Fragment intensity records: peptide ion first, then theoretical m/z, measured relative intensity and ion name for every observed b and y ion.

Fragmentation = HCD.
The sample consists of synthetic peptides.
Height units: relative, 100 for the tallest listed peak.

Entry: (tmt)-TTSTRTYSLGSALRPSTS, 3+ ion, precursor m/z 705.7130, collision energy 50
-----
MZ 106.050, intensity 15, id y1+
MZ 207.098, intensity 34, id y2+
MZ 294.130, intensity 8, id y3+
MZ 331.218, intensity 99, id b1+
MZ 388.727, intensity 29, id b5++
MZ 391.182, intensity 68, id y4+
MZ 432.266, intensity 97, id b2+
MZ 519.298, intensity 100, id b3+
MZ 547.283, intensity 27, id y5+
MZ 564.298, intensity 27, id b8++
MZ 620.345, intensity 56, id b4+
MZ 620.840, intensity 13, id b9++
MZ 649.351, intensity 41, id b10++
MZ 660.367, intensity 26, id y6+
MZ 692.867, intensity 63, id b11++
MZ 728.386, intensity 21, id b12++
MZ 818.437, intensity 11, id y8+
MZ 875.458, intensity 58, id y9+
MZ 988.542, intensity 25, id y10+
MZ 1075.574, intensity 24, id y11+
MZ 1238.638, intensity 15, id y12+
MZ 1339.685, intensity 15, id y13+
-----

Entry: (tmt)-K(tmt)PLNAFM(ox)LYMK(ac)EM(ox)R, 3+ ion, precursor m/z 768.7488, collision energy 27
-----
MZ 175.119, intensity 17, id y1+
MZ 294.218, intensity 34, id b1++
MZ 322.154, intensity 35, id y2+
MZ 399.286, intensity 20, id b3++
MZ 451.197, intensity 11, id y3+
MZ 456.308, intensity 35, id b4++
MZ 458.207, intensity 6, id y6++
MZ 491.826, intensity 66, id b5++
MZ 565.360, intensity 100, id b6++
MZ 587.428, intensity 33, id b1+
MZ 588.267, intensity 7, id y8++
MZ 621.302, intensity 19, id y4+
MZ 638.878, intensity 84, id b7++
MZ 695.420, intensity 64, id b8++
MZ 752.343, intensity 37, id y5+
MZ 776.952, intensity 69, id b9++
MZ 842.472, intensity 12, id b10++
MZ 915.406, intensity 31, id y6+
MZ 992.046, intensity 27, id b12++
MZ 1028.490, intensity 22, id y7+
MZ 1175.526, intensity 13, id y8+
-----

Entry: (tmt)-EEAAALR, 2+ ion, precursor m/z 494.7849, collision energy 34
-----
MZ 175.119, intensity 100, id y1+
MZ 288.203, intensity 5, id y2+
MZ 359.213, intensity 10, id b1+
MZ 430.277, intensity 3, id y4+
MZ 488.255, intensity 15, id b2+
MZ 501.314, intensity 16, id y5+
MZ 559.292, intensity 11, id b3+
MZ 630.330, intensity 39, id b4+
MZ 701.367, intensity 82, id b5+
MZ 814.451, intensity 32, id b6+
-----

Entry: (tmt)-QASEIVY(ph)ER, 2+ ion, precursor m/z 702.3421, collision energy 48
-----
MZ 175.119, intensity 94, id y1+
MZ 304.162, intensity 13, id y2+
MZ 358.229, intensity 55, id b1+
MZ 429.266, intensity 24, id b2+
MZ 488.213, intensity 3, id y7++
MZ 516.298, intensity 27, id b3+
MZ 547.191, intensity 11, id y3+
MZ 645.341, intensity 100, id b4+
MZ 646.260, intensity 5, id y4+
MZ 758.425, intensity 32, id b5+
MZ 759.344, intensity 10, id y5+
MZ 857.493, intensity 6, id b6+
MZ 888.386, intensity 3, id y6+
MZ 975.418, intensity 5, id y7+
MZ 1046.455, intensity 5, id y8+
-----

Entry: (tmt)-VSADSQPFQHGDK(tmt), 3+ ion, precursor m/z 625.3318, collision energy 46
-----
MZ 329.239, intensity 26, id b1+
MZ 343.195, intensity 11, id y4++
MZ 376.276, intensity 49, id y1+
MZ 416.271, intensity 22, id b2+
MZ 487.308, intensity 25, id b3+
MZ 491.303, intensity 13, id y2+
MZ 548.324, intensity 58, id y3+
MZ 602.335, intensity 100, id b4+
MZ 685.383, intensity 20, id y4+
MZ 689.367, intensity 32, id b5+
MZ 813.442, intensity 2, id y5+
MZ 817.425, intensity 34, id b6+
MZ 914.478, intensity 1, id b7+
MZ 960.510, intensity 1, id y6+
MZ 1057.563, intensity 1, id y7+
MZ 1061.547, intensity 2, id b8+
-----

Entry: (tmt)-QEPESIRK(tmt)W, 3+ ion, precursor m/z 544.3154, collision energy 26
-----
MZ 205.097, intensity 5, id y1+
MZ 358.229, intensity 13, id b1+
MZ 416.274, intensity 5, id y4++
MZ 459.790, intensity 74, id y5++
MZ 487.271, intensity 74, id b2+
MZ 562.355, intensity 19, id y2+
MZ 572.837, intensity 100, id y7++
MZ 637.359, intensity 7, id y8++
MZ 713.367, intensity 57, id b4+
MZ 800.399, intensity 12, id b5+
MZ 913.483, intensity 5, id b6+
-----